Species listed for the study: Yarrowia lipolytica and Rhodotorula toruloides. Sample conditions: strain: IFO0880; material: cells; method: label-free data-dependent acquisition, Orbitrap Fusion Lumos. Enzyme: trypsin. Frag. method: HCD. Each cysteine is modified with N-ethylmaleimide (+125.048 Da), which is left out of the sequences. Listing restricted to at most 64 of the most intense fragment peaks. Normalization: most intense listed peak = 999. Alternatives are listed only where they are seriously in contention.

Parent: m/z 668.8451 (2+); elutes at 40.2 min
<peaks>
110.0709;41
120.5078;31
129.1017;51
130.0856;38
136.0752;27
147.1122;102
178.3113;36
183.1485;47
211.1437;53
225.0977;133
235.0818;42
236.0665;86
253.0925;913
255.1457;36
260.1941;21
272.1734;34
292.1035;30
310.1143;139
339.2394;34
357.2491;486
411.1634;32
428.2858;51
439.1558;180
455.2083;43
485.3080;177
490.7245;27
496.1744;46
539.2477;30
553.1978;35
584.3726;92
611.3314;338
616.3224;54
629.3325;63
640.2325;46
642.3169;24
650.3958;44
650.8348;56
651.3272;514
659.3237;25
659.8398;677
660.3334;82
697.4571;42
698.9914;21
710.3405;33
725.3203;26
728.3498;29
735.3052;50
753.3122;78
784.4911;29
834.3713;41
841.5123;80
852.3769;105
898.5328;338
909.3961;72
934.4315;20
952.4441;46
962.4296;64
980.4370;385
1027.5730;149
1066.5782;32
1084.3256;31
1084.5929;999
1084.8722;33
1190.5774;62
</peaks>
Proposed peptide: DHGEGGSIVGAPLK - 99%
Molecular formula: C57H93N17O20
Calculated monoisotopic mass: 1335.6783 Da
Neutral mass: 1335.676 Da
Ion assignments:
110.0709 immonium H
129.1017 y1-18
130.0856 y1-17
147.1122 y1
183.1485 internal-PL-28
211.1437 internal-PL
225.0977 a2
235.0818 b2-18
253.0925 b2
260.1941 y2
292.1035 b3-18
310.1143 b3
339.2394 y3-18
357.2491 y3
411.1634 a4
428.2858 y4
439.1558 b4
455.2083 b10^2
485.3080 y5
490.7245 b11^2
496.1744 b5
539.2477 b12^2
553.1978 b6
584.3726 y6
611.3314 y13^2
640.2325 b7
659.8398 precursor-18^2
660.3334 precursor-17^2
697.4571 y7
725.3203 a8
735.3052 b8-18
753.3122 b8
784.4911 y8
834.3713 b9-18
841.5123 y9
852.3769 b9
898.5328 y10
909.3961 b10
952.4441 a11
962.4296 b11-18
980.4370 b11
1027.5730 y11
1066.5782 y12-18
1084.5929 y12
1190.5774 b13